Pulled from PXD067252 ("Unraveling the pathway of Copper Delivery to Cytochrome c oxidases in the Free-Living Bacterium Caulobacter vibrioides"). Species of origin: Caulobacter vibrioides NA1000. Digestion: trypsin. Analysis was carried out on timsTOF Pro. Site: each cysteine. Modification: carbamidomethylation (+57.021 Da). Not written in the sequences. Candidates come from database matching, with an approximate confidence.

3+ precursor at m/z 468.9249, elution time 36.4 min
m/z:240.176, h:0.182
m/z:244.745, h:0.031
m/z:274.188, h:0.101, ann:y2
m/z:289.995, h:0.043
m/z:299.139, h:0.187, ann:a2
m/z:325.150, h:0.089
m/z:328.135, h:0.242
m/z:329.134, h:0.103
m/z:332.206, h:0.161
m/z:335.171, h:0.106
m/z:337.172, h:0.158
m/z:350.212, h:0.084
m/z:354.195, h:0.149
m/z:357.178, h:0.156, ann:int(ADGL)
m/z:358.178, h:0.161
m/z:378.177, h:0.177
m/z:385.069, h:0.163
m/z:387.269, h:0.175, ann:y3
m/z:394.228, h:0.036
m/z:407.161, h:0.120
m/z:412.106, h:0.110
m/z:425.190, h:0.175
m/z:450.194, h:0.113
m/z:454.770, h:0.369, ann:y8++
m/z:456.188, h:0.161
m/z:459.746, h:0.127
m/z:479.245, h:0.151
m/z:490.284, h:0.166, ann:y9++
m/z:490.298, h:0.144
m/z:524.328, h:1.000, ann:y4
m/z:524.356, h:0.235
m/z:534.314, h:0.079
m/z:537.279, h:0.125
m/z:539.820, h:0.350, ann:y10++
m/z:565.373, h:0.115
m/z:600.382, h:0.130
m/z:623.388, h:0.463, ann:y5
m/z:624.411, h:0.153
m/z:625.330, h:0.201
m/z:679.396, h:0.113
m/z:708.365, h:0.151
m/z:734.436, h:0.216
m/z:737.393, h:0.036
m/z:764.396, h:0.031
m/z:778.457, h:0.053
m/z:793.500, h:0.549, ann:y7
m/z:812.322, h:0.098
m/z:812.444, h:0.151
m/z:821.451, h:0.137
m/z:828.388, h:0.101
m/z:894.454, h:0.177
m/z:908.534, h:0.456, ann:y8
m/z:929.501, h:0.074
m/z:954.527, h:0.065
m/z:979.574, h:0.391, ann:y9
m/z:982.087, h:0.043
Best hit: YYVADGLVHIVR (99%)
Mods: none | Molecular formula: C66H101N17O17 | Calculated mass: 1403.7561 Da | Precursor mass error: -2.3 ppm | Intensity explained: 44% | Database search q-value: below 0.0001 | Organism: Caulobacter vibrioides | Measured neutral mass: 1403.753 Da | Stretches of unproven order: G6-L7, V11-R12